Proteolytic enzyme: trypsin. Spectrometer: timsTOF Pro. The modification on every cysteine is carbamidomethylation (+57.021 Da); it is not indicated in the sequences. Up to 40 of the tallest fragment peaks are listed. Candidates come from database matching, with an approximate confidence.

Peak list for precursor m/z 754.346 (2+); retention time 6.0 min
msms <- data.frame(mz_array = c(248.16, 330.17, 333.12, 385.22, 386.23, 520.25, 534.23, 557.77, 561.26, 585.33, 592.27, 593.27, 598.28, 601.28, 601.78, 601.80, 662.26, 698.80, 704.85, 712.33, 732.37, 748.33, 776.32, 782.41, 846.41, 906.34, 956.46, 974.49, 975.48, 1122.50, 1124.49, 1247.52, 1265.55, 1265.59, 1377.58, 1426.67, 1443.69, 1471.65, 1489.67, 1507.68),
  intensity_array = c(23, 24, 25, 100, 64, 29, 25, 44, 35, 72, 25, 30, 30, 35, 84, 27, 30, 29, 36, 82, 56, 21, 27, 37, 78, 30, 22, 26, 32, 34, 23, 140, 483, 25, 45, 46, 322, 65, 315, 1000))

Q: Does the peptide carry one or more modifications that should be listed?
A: Affirmative: oxidation on M5 and oxidation on M8.

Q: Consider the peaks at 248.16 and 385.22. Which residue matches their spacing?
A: A residue mass of 137.06, that of histidine (H), matches the observed gap of 137.06.

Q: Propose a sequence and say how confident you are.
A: LESGM[Oxidation]QNM[Oxidation]SIHTK (99%)

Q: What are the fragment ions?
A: 248.16 is y_2, 385.22 is y_3, 585.33 is y_5, 732.37 is y_6, 846.41 is y_7, 974.49 is y_8, 561.26 is y_9^2+, 1265.55 is y_11, 330.17 is b_3, 534.23 is b_5, 776.32 is b_7, 956.46 is y_8-H2O, 1377.58 is y_12-NH3, 598.28 is b_6-CH4SO, 712.33 is b_7-CH4SO, 906.34 is b_8-NH3, 748.33 is a_7, 1507.68 is prec, 333.12 is int(GM[Oxidation]Q)

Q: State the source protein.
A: Keratin, type II cytoskeletal 8 (KRT8, P05786), residues 409 to 421; the same sequence is also encoded elsewhere (other genes: 2).

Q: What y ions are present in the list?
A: y2, y3, y5, y6, y7, y8, y9 and y11.

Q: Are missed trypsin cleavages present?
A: No missed cleavages.

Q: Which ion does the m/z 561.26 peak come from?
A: The peak at m/z 561.26 is assigned to y_9^2+, which represents the last 9 residues (MQNMSIHTK), charge 2+.